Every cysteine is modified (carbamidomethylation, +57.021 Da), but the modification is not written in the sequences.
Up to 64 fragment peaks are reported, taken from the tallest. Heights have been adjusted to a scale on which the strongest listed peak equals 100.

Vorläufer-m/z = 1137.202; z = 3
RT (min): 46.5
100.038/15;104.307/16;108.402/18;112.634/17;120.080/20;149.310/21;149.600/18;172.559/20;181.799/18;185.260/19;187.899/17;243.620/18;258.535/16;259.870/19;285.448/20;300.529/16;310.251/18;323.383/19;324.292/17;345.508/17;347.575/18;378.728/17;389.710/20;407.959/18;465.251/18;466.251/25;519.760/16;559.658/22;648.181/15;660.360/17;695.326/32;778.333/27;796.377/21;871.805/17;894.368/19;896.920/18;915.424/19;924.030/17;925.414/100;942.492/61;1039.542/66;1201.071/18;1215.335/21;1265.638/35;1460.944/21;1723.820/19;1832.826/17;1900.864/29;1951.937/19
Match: RTAHNDTEPIEEEQEAFFEPPPGQGEDVLK - strong, 90%
Modifications: none; Bond coverage: 8 of 29; From protein: Zinc finger protein 143 (ZNF143, P52747); Position in protein: 437-466; Species: Homo sapiens; Measured neutral mass: 3408.584 Da
Matched peaks: 120.080 (imm(F)), 466.251 (b4), 660.360 (y6), 695.326 (b6), 796.377 (b7), 925.414 (b8), 942.492 (y9), 1039.542 (y10), 1265.638 (y12), 1832.826 (b16-H2O)

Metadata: The biological material was derived from Homo sapiens. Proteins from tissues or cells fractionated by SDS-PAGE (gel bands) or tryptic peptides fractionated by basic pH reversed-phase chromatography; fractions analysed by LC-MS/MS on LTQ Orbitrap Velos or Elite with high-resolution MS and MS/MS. Sample conditions: clinical group: histologically normal; time: adult; material: CD4+ T cells; extract: basic reversed-phase peptide fractionation; method: basic reversed-phase fractionation, LTQ Orbitrap Velos; fraction: 12. Protease for the digest: trypsin. Fragment ions were generated by HCD.